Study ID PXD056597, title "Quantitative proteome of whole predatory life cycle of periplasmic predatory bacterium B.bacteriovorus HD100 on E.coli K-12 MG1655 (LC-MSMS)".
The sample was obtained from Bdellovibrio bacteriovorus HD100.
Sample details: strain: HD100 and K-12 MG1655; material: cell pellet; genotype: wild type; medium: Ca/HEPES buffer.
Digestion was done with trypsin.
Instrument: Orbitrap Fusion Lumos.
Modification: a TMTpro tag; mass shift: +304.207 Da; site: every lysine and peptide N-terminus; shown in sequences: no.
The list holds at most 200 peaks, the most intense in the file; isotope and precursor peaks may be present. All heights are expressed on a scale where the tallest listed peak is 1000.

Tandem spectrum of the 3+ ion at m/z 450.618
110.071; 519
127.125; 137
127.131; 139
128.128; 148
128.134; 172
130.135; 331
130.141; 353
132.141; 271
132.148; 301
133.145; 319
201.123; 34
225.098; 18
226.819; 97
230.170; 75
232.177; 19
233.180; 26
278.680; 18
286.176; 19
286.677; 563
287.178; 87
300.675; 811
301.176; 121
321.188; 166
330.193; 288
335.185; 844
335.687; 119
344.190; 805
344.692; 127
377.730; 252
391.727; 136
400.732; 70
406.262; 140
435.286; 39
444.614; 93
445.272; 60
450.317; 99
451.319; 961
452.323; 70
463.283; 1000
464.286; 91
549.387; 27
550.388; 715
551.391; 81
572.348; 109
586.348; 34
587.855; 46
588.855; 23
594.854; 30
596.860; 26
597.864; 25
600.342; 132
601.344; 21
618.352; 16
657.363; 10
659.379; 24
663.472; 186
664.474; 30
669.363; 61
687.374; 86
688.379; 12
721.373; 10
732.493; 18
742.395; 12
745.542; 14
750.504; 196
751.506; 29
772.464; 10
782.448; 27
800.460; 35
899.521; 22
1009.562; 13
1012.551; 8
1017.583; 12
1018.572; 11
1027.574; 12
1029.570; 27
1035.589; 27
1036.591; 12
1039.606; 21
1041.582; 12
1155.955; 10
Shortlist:
1. TGHSLVK | secure
Molecular formula: C48[13C]14H106N12[15N]4O16
Theoretical neutral mass: 1348.8324 Da
Intensity explained: 74%
Bond coverage: 6 of 6
Protein match: Pmm protein (pmm, Q6MRQ8)
Residues: 302-308
Protein's organism: Bdellovibrio bacteriovorus
Measured neutral mass: 1348.832 Da
Order not fixed by the main ion series: none
Identified fragments:
mz,ion
550.388,y_2 +VK
663.472,y_3 +L
750.504,y_4 +S
406.262,b_1 +T
463.283,b_2 +G
600.342,b_3 +H
300.675,b_3^2
687.374,b_4 +S
344.190,b_4^2
800.460,b_5 +L
400.732,b_5^2
899.521,b_6 +V
732.493,y_4-18
445.272,b_2-18
669.363,b_4-18
335.185,b_4-18^2
782.448,b_5-18
391.727,b_5-18^2
435.286,a_2
572.348,a_3
659.379,a_4
772.464,a_5
444.614,precursor-18^3
201.123,internal SL
225.098,internal HS
110.071,immonium H
127.125,reporter
127.131,reporter
128.128,reporter
128.134,reporter
130.135,reporter
130.141,reporter
132.141,reporter
132.148,reporter
133.145,reporter
301.176,b_3^2 M+1
335.687,b_4-18^2 M+1
344.692,b_4^2 M+1
464.286,b_2 M+1
551.391,y_2 M+1
601.344,b_3 M+1
664.474,y_3 M+1
688.379,b_4 M+1
751.506,y_4 M+1